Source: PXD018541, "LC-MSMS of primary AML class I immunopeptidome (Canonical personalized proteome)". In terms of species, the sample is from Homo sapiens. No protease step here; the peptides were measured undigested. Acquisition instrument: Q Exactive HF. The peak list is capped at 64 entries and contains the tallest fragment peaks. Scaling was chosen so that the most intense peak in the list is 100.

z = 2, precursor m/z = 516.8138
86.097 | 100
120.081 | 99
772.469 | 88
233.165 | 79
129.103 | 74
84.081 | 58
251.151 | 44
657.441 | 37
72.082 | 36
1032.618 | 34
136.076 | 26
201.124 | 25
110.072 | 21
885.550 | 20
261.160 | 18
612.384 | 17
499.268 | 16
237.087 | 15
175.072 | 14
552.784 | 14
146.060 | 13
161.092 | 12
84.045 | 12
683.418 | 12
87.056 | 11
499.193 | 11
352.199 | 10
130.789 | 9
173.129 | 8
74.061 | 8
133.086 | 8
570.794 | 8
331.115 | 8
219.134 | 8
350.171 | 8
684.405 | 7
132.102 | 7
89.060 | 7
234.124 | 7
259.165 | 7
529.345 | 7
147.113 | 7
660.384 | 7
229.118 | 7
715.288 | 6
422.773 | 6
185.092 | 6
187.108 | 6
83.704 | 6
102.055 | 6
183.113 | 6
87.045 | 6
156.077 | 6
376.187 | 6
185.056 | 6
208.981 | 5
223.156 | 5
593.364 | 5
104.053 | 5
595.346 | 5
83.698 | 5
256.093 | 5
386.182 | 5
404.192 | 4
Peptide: FLDKRIVAA (highly likely, 85%); alternatively FLDKQRLL (less likely, 10%)
Different peptides fit this precursor.
Modified residues: none
Elemental formula: C48H81N13O12
Mass error: +0.3 ppm
Share of listed intensity explained: 55%
Backbone bonds with an ion: 6 of 8
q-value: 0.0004
From protein: Sterol regulatory element-binding protein cleavage-activating protein (SCAP, Q12770)
Taxon: Homo sapiens
Precursor neutral mass: 1031.613 Da
Residues the ladder does not order: I6-V7
Fragment assignments, taking the likeliest candidate:
- y2, 161.092
- y5, 529.345
- y6, 657.441
- y7, 772.469
- y8, 885.550
- b2, 261.160
- b3, 376.187
- b5, 660.384
- a2, 233.165
- parent, 1032.618
- int(LD-28), 201.124
- int(LD), 229.118
- V immonium, 72.082
- K-17 immonium, 84.081
- L/I immonium, 86.097
- F immonium, 120.081